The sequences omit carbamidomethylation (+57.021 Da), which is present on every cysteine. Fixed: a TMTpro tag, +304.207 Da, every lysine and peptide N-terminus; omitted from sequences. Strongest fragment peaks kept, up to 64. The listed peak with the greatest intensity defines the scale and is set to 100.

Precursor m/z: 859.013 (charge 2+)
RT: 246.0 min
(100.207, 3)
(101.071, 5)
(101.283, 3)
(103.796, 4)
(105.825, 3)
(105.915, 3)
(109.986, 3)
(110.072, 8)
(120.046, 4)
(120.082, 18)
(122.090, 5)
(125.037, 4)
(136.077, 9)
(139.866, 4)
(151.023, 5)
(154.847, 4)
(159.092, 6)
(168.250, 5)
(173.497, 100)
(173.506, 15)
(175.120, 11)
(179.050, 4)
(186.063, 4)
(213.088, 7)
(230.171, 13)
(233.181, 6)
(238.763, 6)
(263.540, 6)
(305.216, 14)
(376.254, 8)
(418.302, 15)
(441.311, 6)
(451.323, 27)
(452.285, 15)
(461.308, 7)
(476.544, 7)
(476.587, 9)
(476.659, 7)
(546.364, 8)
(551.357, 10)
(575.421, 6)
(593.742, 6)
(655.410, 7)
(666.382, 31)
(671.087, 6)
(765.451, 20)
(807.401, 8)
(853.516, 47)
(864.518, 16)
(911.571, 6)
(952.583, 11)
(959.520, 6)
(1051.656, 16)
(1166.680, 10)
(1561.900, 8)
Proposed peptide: FVN[+0.9840]VVPTFGK
Certainty: 0.99
Modifications: deamidation on N3
Elemental formula: C70[13C]14H131N13[15N]4O20
Calculated mass: 1716.0107 Da
Bond coverage: 7 of 9
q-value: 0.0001
Protein: Ubiquitin-like FUBI-ribosomal protein eS30 fusion protein (Fau, P62862)
Location: 116-125
Organism: Mus musculus
Precursor neutral mass: 1716.011 Da
Residues whose order the peaks leave open: P6-T7, F8-G9
Peak identities: 120.08 immonium F | 305.22 tag ion | 451.32 y1 | 452.29 b1 | 551.36 b2 | 655.41 y3 | 666.38 b3 | 765.45 b4 | 853.52 y5 | 864.52 b5 | 952.58 y6 | 1051.66 y7 | 1166.68 y8

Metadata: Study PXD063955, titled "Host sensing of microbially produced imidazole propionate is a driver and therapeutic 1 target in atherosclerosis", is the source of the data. Taxon: Mus musculus. The digestion used trypsin. Fragmentation was carried out by HCD, with Orbitrap Fusion as the instrument.